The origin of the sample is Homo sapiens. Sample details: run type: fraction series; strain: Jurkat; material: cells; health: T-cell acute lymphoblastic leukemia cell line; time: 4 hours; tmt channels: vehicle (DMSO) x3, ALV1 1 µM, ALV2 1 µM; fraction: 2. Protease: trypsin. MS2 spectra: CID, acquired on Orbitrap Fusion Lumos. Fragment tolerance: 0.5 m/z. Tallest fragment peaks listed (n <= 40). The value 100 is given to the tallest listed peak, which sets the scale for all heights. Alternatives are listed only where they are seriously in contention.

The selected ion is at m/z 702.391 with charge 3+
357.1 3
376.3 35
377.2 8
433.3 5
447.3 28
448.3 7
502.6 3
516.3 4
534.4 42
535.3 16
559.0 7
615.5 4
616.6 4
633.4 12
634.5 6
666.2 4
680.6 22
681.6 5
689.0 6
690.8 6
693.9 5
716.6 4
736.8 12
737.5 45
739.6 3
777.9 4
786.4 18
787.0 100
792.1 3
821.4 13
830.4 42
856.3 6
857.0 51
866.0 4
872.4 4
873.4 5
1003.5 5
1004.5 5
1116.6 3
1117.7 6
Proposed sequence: [TMT6plex]-EVEDGLMLQDLVSAK[TMT6plex]
Match probability: 99%
Mods: a TMT 6/10/11-plex tag on the N-terminus and a TMT 6/10/11-plex tag on K15; Chemical formula: C86[13C]8H159N19[15N]2O30S; Matched intensity: 50%; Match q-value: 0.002; Protein: Germinal-center associated nuclear protein (MCM3AP, O60318); Protein's organism: Homo sapiens; Observed mass: 2104.151 Da
Peak identities: 376.3 is y1, 447.3 is y2, 534.4 is y3, 633.4 is y4, 872.4 is b6, 1003.5 is b7, 1116.6 is b8, 559.0 is b8^2, 680.6 is b10^2, 736.8 is b11^2, 786.4 is b12^2, 830.4 is b13^2, 516.3 is y3-H2O, 821.4 is b13-H2O^2 or b13-NH3^2, 377.2 is y1 isotope, 448.3 is y2 isotope, 535.3 is y3 isotope, 634.5 is y4 isotope